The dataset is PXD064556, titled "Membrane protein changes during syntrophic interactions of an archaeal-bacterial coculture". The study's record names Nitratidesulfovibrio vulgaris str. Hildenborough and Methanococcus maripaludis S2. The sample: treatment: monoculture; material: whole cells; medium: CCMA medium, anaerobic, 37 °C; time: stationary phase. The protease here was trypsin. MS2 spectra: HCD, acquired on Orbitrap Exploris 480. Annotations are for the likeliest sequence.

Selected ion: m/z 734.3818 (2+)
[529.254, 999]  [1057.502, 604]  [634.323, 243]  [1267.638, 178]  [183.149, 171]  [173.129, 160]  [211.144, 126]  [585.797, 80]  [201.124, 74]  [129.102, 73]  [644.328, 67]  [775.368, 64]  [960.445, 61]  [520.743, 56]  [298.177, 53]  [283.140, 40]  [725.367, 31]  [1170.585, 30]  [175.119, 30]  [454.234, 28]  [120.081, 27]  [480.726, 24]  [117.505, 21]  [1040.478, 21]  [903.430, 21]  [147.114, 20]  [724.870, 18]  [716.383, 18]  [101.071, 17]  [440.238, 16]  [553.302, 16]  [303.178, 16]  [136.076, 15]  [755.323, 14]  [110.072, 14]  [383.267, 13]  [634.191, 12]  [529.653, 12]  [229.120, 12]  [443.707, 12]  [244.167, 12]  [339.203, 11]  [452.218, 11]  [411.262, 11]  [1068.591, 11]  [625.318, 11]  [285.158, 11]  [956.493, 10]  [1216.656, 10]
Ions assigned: [(175.119, "y1 +R"), (303.178, "y2 +Q"), (440.238, "y3 +H"), (644.328, "y5 +GF"), (775.368, "y6 +M"), (903.430, "y7 +Q"), (452.218, "y7^2"), (960.445, "y8 +G"), (480.726, "y8^2"), (1057.502, "y9 +P"), (529.254, "y9^2"), (1170.585, "y10 +L"), (585.797, "y10^2"), (1267.638, "y11 +P"), (634.323, "y11^2"), (201.124, "b2 +TV"), (298.177, "b3 +P"), (411.262, "b4 +L"), (443.707, "y7-17^2"), (1040.478, "y9-17"), (520.743, "y9-17^2"), (173.129, "a2"), (383.267, "a4"), (183.149, "internal PL-28"), (211.144, "internal PL"), (283.140, "internal PGQ"), (101.071, "imm(Q)"), (110.072, "imm(H)"), (120.081, "imm(F)")]
Candidate: TVPLPGQMGFHQR (high, 99%)
Monoisotopic mass: 1466.7453 Da
Error: +2.6 ppm
Matched intensity: 90%
Bonds covered: 10 of 12
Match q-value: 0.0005
Protein: Large ribosomal subunit protein uL3 (rpl3, Q6LX10)
Residues: 245-257
Neutral mass: 1466.749 Da